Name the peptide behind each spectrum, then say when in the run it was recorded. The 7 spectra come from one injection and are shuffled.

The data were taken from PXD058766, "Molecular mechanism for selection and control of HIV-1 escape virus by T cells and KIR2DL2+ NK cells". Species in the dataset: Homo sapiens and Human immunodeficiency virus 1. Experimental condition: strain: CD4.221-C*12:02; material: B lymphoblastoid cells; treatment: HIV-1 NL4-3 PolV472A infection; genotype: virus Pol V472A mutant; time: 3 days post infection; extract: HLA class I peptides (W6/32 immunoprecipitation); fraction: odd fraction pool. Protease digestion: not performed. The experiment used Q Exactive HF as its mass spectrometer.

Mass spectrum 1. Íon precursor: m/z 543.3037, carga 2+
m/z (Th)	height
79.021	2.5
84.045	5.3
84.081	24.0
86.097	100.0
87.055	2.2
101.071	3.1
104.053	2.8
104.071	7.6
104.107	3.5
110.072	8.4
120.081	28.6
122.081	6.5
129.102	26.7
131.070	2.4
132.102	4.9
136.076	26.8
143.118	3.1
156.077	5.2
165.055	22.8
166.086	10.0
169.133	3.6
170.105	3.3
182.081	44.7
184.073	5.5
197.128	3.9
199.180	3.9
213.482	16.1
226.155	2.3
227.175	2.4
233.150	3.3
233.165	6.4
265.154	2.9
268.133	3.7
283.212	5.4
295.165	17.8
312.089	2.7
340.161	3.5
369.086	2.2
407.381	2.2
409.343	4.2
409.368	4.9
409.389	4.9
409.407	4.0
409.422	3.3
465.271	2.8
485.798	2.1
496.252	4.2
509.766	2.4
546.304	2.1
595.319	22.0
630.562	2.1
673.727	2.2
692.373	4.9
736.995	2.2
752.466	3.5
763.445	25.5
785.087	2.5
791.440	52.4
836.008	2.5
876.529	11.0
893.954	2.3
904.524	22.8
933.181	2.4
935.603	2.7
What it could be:
#1 [-17.0265]-QIRDVPVLY - 99%
Matched peaks: 86.097 = Imm-L/I, 791.440 = b7, 182.081 = y1, 136.076 = Imm-Y, 763.445 = a7, 904.524 = b8, 595.319 = b5, 295.165 = y2, 876.529 = a8, 84.045 = a1, 692.373 = b6, 496.252 = b4, 197.128 = a2, 101.071 = Imm-Q
tR = 74.6 min

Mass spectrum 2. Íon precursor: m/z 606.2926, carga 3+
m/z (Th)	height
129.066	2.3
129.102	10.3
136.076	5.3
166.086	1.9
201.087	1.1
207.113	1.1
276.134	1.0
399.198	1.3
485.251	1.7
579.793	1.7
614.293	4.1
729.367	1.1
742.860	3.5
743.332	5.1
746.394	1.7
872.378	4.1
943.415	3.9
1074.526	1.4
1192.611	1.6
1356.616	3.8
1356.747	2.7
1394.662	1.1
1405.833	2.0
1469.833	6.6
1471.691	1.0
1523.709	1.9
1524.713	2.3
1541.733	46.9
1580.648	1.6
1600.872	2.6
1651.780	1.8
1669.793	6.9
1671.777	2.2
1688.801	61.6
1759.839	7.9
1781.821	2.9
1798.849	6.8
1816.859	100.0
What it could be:
#1 GAFGKREQAEEERYF - 99%
Matched peaks: 1816.859 = prec, 1688.801 = y13, 1541.733 = y12, 1759.839 = y14, 136.076 = Imm-Y, 743.332 = y5, 614.293 = y4, 872.378 = y6, 943.415 = y7, 1356.616 = y10, 742.860 = y11(2+), 1524.713 = y12-NH3, 129.066 = b2, 1671.777 = y13-NH3, 1523.709 = y12-H2O, 166.086 = y1, 1651.780 = b14, 746.394 = b7, 485.251 = y3, 1074.526 = b10, 201.087 = int AE, 729.367 = b7-NH3, 1471.691 = b13-NH3, 276.134 = b3
tR = 40.5 min

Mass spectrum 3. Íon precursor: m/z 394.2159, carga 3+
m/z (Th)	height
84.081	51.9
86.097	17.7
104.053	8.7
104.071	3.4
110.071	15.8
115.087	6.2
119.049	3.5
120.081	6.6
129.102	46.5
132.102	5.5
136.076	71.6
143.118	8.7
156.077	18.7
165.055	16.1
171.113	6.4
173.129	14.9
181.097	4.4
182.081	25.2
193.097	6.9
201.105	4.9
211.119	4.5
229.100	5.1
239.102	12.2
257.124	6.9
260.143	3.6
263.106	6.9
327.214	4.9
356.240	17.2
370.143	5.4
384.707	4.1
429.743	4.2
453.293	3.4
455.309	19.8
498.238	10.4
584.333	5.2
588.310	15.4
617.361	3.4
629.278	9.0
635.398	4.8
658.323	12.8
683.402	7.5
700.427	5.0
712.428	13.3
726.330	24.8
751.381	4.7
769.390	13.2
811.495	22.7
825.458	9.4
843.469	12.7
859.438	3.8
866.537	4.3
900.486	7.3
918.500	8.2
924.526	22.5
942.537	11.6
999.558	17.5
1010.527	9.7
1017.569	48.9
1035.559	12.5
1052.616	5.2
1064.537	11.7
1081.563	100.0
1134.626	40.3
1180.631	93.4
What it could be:
#1 VARKPMKMGY - 99%
Matched peaks: 1081.563 = y9, 1180.631 = prec, 136.076 = Imm-Y, 84.081 = Imm-K-NH3, 182.081 = y1, 726.330 = y6, 811.495 = b7, 924.526 = b8-H2O, 455.309 = b4, 999.558 = b9, 356.240 = int ARK, 239.102 = y2, 1064.537 = y9-NH3, 942.537 = b8, 498.238 = y4, 1010.527 = y8, 629.278 = y5, 104.053 = Imm-M, 143.118 = a2, 683.402 = b6, 171.113 = b2, 370.143 = y3, 229.100 = int PM, 327.214 = b3, 201.105 = int PM-CO, 260.143 = int MK, 453.293 = int ARKP
tR = 28.8 min

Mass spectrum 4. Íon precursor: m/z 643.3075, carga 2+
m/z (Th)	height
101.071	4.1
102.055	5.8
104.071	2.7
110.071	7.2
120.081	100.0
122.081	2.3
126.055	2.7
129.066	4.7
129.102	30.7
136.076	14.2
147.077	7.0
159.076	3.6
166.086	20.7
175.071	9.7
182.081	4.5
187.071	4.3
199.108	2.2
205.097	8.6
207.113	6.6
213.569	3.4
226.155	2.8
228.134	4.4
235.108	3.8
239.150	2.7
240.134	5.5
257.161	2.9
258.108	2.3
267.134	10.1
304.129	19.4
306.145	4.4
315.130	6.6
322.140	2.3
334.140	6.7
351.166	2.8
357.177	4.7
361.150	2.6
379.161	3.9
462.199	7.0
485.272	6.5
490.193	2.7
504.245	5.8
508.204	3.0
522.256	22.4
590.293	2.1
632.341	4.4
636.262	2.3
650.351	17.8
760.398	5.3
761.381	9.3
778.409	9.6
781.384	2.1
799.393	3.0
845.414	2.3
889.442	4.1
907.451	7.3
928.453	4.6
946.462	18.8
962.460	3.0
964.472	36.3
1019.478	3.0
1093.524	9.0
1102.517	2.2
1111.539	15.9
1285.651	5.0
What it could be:
#1 SSFGEQKPTGTF - 99%
Matched peaks: 120.081 = Imm-F, 964.472 = y9, 522.256 = y5, 166.086 = y1, 304.129 = b3-H2O, 946.462 = y9-H2O, 650.351 = y6, 1111.539 = y10, 267.134 = y2, 175.071 = b2, 778.409 = y7, 761.381 = y7-NH3, 1093.524 = y10-H2O, 205.097 = int FG, 907.451 = y8, 462.199 = int FGEQ, 147.077 = a2, 334.140 = int FGE, 207.113 = int SF-CO, 315.130 = int GEQ, 102.055 = Imm-E, 504.245 = y5-H2O, 760.398 = y7-H2O, 357.177 = int PTGT, 632.341 = y6-H2O, 306.145 = y3-H2O, 187.071 = int GE, 889.442 = y8-H2O, 101.071 = Imm-Q, 379.161 = b4, 235.108 = int SF, 159.076 = int TG, 508.204 = b5, 1019.478 = b10, 962.460 = b9, 257.161 = int QK, 351.166 = a4, 226.155 = int KP, 490.193 = b5-H2O, 361.150 = b4-H2O, 322.140 = b3, 258.108 = int EQ, 636.262 = b6, 1102.517 = b11-H2O, 199.108 = int PT
tR = 43.9 min

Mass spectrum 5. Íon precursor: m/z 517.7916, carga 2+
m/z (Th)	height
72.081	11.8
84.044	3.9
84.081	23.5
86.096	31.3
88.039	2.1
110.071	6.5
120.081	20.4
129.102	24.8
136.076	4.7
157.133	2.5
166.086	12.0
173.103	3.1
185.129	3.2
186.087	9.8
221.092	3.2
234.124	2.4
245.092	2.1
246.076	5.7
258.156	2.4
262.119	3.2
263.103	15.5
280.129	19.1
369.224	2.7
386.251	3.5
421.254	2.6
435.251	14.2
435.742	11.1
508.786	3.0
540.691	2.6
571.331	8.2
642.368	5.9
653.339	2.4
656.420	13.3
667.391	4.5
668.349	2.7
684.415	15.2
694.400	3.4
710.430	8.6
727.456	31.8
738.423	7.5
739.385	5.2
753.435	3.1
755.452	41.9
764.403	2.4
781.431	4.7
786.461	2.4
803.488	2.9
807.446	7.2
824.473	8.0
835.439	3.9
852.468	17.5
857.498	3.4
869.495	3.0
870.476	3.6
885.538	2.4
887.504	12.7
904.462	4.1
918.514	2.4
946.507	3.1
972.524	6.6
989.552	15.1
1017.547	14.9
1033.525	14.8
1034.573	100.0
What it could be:
#1 RTKGQLANF - 99%
Matched peaks: 1034.573 = prec, 755.452 = b7, 727.456 = a7, 86.096 = Imm-L/I, 84.081 = Imm-K-NH3, 120.081 = Imm-F, 280.129 = y2, 852.468 = b8-NH3, 263.103 = y2-NH3, 684.415 = b6, 435.251 = b8(2+), 656.420 = a6, 166.086 = y1, 571.331 = b5, 738.423 = b7-NH3, 667.391 = b6-NH3, 84.044 = Imm-Q-NH3, 386.251 = b3, 262.119 = y2-H2O, 508.786 = prec-H2O(2+), 869.495 = b8, 369.224 = b3-NH3, 258.156 = b2
tR = 32.2 min

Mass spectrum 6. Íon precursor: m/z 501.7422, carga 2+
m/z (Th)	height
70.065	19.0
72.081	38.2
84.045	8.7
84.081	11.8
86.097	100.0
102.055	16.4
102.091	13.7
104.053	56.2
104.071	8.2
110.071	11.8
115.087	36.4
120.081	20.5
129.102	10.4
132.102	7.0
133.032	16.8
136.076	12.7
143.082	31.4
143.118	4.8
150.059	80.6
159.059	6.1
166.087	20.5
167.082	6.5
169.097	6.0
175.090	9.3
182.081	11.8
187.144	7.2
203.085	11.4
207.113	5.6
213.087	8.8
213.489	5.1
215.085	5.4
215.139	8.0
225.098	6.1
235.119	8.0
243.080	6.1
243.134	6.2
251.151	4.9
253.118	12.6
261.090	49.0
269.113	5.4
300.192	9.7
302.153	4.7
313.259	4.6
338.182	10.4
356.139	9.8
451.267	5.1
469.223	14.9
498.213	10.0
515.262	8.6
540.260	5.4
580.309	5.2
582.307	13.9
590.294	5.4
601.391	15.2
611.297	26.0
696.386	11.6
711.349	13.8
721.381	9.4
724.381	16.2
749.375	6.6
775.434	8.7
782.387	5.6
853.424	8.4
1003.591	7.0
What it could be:
#1 AAMSHLLEM - 99%
Matched peaks: 86.097 = Imm-L/I, 150.059 = y1, 104.053 = Imm-M, 261.090 = y2-H2O, 115.087 = a2, 143.082 = b2, 611.297 = b6, 102.055 = Imm-E, 724.381 = b7, 469.223 = int MSHL, 711.349 = y6-H2O, 110.071 = Imm-H, 696.386 = a7, 203.085 = int AM, 338.182 = int SHL, 498.213 = b5, 356.139 = int MSH, 175.090 = int AM-CO, 84.045 = Imm-E-H2O, 853.424 = b8, 215.139 = int LE-CO, 243.134 = int LE, 225.098 = int SH, 451.267 = int SHLL, 251.151 = int HL
tR = 55.8 min

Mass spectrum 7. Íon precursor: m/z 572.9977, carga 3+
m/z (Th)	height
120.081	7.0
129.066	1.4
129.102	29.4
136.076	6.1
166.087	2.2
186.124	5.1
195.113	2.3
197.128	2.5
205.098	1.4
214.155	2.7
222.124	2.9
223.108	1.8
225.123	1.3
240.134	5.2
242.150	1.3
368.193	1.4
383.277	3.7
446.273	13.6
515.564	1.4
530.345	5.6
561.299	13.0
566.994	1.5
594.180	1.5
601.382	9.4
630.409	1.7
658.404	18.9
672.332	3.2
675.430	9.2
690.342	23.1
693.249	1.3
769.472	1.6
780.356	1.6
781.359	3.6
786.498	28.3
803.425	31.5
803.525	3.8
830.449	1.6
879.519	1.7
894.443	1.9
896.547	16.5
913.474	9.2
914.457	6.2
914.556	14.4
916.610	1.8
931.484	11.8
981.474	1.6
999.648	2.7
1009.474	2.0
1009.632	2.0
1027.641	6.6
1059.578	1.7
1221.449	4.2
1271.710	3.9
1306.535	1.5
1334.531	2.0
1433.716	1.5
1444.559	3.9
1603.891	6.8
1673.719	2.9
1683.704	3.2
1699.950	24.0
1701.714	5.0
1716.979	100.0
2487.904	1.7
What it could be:
#1 RLIFAGKQLEDGRTL - 99%
Matched peaks: 1716.979 = prec, 803.425 = y7, 786.498 = b7, 690.342 = y6, 658.404 = b6, 896.547 = b8-H2O, 914.556 = b8, 446.273 = y4, 561.299 = y5, 931.484 = y8, 601.382 = b5, 913.474 = y8-H2O, 120.081 = Imm-F, 1027.641 = b9, 914.457 = y8-NH3, 530.345 = b4, 186.124 = y3-H2O(2+), 1271.710 = b11, 383.277 = b3, 672.332 = y6-H2O, 999.648 = a9, 214.155 = int QL-CO, 1009.632 = b9-H2O, 1059.578 = y9, 630.409 = a6, 769.472 = b7-NH3, 566.994 = prec-H2O(3+), 129.066 = int AG, 242.150 = int QL
tR = 46.1 min